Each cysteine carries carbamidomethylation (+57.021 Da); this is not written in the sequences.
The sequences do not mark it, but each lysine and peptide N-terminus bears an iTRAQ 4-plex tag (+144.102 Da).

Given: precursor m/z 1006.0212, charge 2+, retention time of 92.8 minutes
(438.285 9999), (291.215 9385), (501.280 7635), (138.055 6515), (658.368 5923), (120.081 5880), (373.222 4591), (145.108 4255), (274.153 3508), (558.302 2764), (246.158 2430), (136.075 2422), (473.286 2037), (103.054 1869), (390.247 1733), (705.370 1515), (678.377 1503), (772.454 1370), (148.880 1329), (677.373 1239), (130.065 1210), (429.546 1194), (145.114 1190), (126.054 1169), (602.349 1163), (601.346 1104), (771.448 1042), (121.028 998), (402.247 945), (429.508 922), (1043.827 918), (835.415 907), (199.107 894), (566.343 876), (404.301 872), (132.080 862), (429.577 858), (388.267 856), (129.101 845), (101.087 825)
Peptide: EVQGFESATFLGYFK
Confidence: very high
PTMs: only the fixed ones
Molecular formula: C90[13C]6H139N19[15N]2O26
Error: -3.2 ppm
Matched intensity: 67%
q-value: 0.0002
Order not fixed by the main ion series: E6-F10
Interpreted peaks:
291.215  y1
438.285  y2
601.346  y3
658.368  y4
771.448  y5
274.153  b1
373.222  b2
501.280  b3
558.302  b4
705.370  b5
246.158  a1
473.286  a3
677.373  a5
120.081  imm(F)
136.075  imm(Y)
145.108  cleaved tag

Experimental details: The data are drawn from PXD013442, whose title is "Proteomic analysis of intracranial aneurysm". Source organism: Homo sapiens. Sample details: material: brain vessel tissue; groups in itraq mix: control and three intracranial aneurysm subgroups (pooled). Proteolysis was carried out with trypsin. For these measurements the instrument was LTQ Orbitrap and fragmentation was done by HCD.